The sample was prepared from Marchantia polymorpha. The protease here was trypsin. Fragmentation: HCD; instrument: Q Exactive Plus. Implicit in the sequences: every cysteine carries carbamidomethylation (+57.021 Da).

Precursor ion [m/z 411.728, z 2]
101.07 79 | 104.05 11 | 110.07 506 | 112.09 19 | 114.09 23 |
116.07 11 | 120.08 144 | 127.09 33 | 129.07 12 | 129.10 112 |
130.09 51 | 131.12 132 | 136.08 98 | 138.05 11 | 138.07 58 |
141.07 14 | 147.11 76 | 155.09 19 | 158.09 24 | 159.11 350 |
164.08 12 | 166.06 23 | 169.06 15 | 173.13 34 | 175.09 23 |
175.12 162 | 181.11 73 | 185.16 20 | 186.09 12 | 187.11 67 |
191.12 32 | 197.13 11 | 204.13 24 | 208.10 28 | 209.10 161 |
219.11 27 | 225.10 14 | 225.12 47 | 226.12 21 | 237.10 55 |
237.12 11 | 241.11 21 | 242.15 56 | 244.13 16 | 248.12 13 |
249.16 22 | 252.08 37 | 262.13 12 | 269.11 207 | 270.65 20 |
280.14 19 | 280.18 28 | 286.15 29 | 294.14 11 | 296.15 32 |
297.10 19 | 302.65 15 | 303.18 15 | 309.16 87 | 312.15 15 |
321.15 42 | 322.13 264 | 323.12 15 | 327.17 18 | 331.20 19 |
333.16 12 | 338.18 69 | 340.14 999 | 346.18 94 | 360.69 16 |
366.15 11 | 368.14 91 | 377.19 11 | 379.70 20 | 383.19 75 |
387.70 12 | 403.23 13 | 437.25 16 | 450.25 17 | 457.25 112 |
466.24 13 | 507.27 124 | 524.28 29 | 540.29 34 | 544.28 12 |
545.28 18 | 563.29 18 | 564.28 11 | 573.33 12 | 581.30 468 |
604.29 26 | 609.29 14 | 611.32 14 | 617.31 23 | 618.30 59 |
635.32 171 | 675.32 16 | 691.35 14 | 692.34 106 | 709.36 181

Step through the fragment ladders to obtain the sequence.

The neutral mass calculated from the precursor m/z 411.728 and charge 2+ is 821.441 Da.

Reading from the C-terminal end, the y series starts at water plus a proton (19.018):
y1 175.12: +156.10 = R
y2 338.18: +163.06 = Y
y3 437.25: +99.07 = V
y4 524.28: +87.03 = S
y5 581.30: +57.02 = G
y6 709.36: +128.06 = Q
How far from the last y ion to MH+? 113.09 = L/I

With a calculated mass of 821.440 Da, IQGSVYR is the matched peptide. The ladders do not distinguish L from I.

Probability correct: 0.99
Peak annotations:
Q immonium 101.07
R-NH3 immonium 112.09
Y immonium 136.08
y1-NH3 158.09
y1 175.12
b2-NH3 225.12
internal GSV-H2O 226.12
b2 242.15
internal GSV 244.13
y2-NH3 321.15
y2 338.18
y6-H2O++ 346.18
y3 437.25
y4 524.28
y5-H2O 563.29
y5-NH3 564.28
y5 581.30
y6-H2O 691.35
y6-NH3 692.34
y6 709.36